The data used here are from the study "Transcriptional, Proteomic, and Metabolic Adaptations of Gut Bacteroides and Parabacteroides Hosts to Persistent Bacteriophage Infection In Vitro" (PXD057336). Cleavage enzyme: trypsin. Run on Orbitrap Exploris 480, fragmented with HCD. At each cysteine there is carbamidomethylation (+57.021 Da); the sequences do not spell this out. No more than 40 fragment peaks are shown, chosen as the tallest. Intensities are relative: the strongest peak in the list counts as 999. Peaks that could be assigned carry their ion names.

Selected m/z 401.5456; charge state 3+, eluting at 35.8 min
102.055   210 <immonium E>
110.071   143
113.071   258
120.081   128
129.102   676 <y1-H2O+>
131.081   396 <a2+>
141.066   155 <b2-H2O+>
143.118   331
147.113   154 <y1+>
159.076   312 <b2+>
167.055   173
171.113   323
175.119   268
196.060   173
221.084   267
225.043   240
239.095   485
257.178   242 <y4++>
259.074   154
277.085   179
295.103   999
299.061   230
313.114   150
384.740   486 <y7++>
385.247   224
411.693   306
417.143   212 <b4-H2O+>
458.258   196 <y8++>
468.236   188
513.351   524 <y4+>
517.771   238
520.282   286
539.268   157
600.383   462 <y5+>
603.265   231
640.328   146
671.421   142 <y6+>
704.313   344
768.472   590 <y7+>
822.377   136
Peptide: GTEM(ox)PASPIRK
Confidence in the match: high, 99%
Mods: oxidation on M4
Chemical formula: C50H87N15O17S
Calculated monoisotopic mass: 1201.6125 Da
Error: +2.0 ppm
Cleavages seen: 7 of 10
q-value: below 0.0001
Precursor neutral mass: 1201.615 Da
Residues the ladder does not order: G1-T2, P8-R10